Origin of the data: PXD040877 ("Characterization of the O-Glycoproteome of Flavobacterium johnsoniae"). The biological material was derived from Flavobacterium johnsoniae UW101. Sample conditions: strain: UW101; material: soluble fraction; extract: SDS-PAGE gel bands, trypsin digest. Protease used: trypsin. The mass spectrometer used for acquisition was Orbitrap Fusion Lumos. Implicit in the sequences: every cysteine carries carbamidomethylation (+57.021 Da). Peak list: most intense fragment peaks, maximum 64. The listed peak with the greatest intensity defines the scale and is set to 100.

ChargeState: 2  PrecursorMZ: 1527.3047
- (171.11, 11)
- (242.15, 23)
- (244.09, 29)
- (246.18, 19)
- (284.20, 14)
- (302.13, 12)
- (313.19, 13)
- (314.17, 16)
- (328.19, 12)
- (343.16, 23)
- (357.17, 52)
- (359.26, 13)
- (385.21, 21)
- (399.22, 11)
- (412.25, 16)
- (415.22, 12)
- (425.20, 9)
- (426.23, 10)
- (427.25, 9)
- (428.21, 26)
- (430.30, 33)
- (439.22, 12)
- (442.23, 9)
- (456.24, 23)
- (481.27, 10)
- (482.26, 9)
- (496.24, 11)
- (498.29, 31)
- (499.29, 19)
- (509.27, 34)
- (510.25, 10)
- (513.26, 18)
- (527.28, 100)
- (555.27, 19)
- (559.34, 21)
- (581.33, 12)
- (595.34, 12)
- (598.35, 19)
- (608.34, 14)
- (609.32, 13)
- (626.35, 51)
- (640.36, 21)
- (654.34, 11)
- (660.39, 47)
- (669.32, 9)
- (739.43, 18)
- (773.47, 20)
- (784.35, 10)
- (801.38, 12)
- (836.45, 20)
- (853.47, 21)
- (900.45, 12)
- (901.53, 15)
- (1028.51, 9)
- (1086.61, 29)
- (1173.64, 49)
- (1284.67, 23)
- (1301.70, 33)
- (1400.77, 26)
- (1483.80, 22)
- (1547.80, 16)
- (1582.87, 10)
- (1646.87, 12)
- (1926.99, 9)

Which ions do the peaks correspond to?
171.11 = b2, 242.15 = internal-LQ, 244.09 = internal-QD, 246.18 = y2, 284.20 = b3, 302.13 = internal-TEA, 313.19 = internal-ALQ, 314.17 = internal-EAI, 328.19 = internal-DVI, 343.16 = internal-QDV, 357.17 = internal-LQD, 359.26 = y3, 412.25 = b4, 415.22 = internal-ITEA, 426.23 = internal-NPLT, 428.21 = internal-ALQD, 430.30 = y4, 442.23 = internal-DVIN, 456.24 = internal-LQDV, 499.29 = a5, 509.27 = b5-H2O, 510.25 = b5-NH3, 527.28 = b5, 555.27 = internal-PLTNE, 559.34 = y5, 598.35 = a6, 608.34 = b6-H2O, 609.32 = b6-NH3, 626.35 = b6, 654.34 = internal-PLTNEV, 660.39 = y6, 739.43 = b7, 773.47 = y7, 836.45 = b8-NH3, 853.47 = b8, 901.53 = y8, 1086.61 = y10, 1173.64 = y11, 1284.67 = y12-NH3, 1301.70 = y12, 1400.77 = y13, 1483.80 = y14-CH4SO, 1547.80 = y14, 1582.87 = y15-CH4SO, 1646.87 = y15

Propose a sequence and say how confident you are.
VALQDVINPLTNEVM[Oxidation]VQSGQQITEAIVK
Estimated probability: 99%